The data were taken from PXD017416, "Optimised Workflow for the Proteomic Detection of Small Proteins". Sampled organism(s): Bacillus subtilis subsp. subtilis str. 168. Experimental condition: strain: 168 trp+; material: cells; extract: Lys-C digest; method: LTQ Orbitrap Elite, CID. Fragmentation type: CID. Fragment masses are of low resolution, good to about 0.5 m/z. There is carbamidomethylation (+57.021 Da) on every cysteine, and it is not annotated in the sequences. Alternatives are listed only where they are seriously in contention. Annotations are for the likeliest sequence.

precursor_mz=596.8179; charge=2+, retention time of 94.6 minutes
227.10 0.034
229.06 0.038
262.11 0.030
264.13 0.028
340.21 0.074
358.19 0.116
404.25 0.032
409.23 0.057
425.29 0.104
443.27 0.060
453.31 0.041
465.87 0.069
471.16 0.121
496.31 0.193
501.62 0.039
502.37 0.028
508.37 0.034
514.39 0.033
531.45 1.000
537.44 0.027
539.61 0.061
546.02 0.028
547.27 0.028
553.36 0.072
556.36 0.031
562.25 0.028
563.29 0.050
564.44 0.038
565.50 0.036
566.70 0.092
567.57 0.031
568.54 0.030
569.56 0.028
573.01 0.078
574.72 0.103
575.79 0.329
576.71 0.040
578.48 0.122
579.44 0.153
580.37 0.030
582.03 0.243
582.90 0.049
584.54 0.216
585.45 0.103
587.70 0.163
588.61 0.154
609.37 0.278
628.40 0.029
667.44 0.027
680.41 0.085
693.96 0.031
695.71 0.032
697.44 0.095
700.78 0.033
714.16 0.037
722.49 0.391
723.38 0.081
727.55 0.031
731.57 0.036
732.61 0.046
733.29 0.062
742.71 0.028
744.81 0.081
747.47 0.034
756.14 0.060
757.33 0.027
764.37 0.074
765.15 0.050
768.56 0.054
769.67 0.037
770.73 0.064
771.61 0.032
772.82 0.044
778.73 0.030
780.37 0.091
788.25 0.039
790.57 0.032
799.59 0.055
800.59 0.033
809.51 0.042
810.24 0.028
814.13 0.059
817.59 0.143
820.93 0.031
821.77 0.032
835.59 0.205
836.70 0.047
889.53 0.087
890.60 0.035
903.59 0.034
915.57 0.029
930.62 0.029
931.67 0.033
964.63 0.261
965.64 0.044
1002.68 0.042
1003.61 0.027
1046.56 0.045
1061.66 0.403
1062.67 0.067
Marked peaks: {"262.11": "y2 +DK", "425.29": "y3 +Y", "496.31": "y4 +A", "609.37": "y5 +I", "722.49": "y6 +I", "835.59": "y7 +L", "964.63": "y8 +E", "1061.66": "y9 +P", "531.45": "y9^2", "358.19": "b3 +MPE", "471.16": "b4 +L", "697.44": "b6 +II", "768.56": "b7 +A", "1046.56": "b9 +YD", "817.59": "y7-H2O", "340.21": "b3-H2O", "453.31": "b4-H2O", "443.27": "a4", "587.70": "precursor-H2O^2", "723.38": "y6 iso1", "836.70": "y7 iso1", "965.64": "y8 iso1", "1062.67": "y9 iso1"}
Assignment: MPELIIAYDK - 99%
PTMs: none | Molecular formula: C55H89N11O16S | Calculated mass: 1191.6209 Da | Measured neutral mass: 1191.621 Da